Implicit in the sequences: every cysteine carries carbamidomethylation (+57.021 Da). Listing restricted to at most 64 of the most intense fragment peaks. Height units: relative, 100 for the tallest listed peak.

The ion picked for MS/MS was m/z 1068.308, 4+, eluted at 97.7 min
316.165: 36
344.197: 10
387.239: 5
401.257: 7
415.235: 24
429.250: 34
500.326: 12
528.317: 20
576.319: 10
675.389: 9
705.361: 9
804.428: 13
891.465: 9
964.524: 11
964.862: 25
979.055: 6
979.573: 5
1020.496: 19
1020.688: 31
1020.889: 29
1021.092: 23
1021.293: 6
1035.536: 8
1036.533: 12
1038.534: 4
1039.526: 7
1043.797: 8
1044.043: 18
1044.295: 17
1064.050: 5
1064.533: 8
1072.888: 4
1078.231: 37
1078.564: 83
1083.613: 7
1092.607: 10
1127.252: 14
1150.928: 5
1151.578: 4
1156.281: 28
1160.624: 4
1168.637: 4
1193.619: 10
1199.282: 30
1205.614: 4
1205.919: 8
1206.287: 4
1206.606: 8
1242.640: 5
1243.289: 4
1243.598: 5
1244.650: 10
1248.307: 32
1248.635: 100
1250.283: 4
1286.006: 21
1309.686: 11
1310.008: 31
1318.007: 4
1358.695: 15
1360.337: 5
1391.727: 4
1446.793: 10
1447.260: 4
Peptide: VPFALFESFPEDFYVEGLPEGVPFRRPSTFGIPRLEK
Probability correct: 0.90
PTMs: none | Molecular formula: C204H297N47O54 | Matched intensity: 65% | Protein: General transcription factor II-I (GTF2I, P78347) | Order not shown by the fragments: V1-P2, P10-D12, F13-E20, G21-P33, R34-K37
Peaks accounted for: 316.165 internal-PFA, 344.197 b3, 387.239 a4, 415.235 b4, 429.250 internal-PFAL, 500.326 a5, 528.317 b5, 576.319 internal-PFALF, 675.389 b6, 705.361 internal-PFALFE, 804.428 b7, 891.465 b8, 964.524 y25³⁺, 964.862 y25³⁺+i, 979.055 y17²⁺, 1038.534 b9, 1064.050 precursor-NH3⁴⁺, 1078.231 y28³⁺, 1078.564 y28³⁺+i, 1083.613 y19-NH3²⁺, 1127.252 y29³⁺, 1156.281 y30³⁺, 1168.637 y21-NH3²⁺, 1199.282 y31³⁺, 1242.640 b33³⁺, 1248.307 y32³⁺, 1248.635 y32³⁺+i, 1286.006 y33³⁺, 1309.686 y34³⁺, 1358.695 y35³⁺

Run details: The biological material was derived from Homo sapiens. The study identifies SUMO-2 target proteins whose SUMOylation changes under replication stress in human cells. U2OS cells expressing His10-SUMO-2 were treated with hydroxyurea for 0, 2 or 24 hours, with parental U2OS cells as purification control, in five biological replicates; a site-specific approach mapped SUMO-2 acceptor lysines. Sample conditions: strain: U2OS; treatment: hydroxyurea; time: 2 h; extract: His10-SUMO-2 conjugate purification (denaturing). Proteins were cut into peptides with trypsin. Fragmentation used: HCD.